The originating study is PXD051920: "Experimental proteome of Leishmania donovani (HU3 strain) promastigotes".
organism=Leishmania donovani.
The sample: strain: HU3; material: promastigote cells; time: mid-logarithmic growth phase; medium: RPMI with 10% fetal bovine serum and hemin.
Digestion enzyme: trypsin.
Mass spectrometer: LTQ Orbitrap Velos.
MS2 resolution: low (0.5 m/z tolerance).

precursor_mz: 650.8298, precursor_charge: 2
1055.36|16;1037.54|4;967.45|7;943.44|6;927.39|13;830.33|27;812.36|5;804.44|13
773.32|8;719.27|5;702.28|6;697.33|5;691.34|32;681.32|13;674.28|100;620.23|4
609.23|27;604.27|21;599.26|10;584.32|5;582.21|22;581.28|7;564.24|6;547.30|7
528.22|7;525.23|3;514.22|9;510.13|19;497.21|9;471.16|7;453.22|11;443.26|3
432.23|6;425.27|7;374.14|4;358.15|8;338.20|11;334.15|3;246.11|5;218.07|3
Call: GIYYLSGDSVAR (confidence 0.90)
Mods: none
Molecular formula: C58H89N15O19
Calculated mass: 1299.6459 Da
Precursor error: -0.7 ppm
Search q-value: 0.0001
Fragment annotation:
246.11: y(2)
432.23: y(4)
547.30: y(5)
604.27: y(6)
691.34: y(7)
804.44: y(8)
967.45: y(9)
334.15: b(3)
497.21: b(4)
697.33: b(6)
1055.36: b(10)
674.28: y(7)-17
1037.54: b(10)-18
582.21: a(5)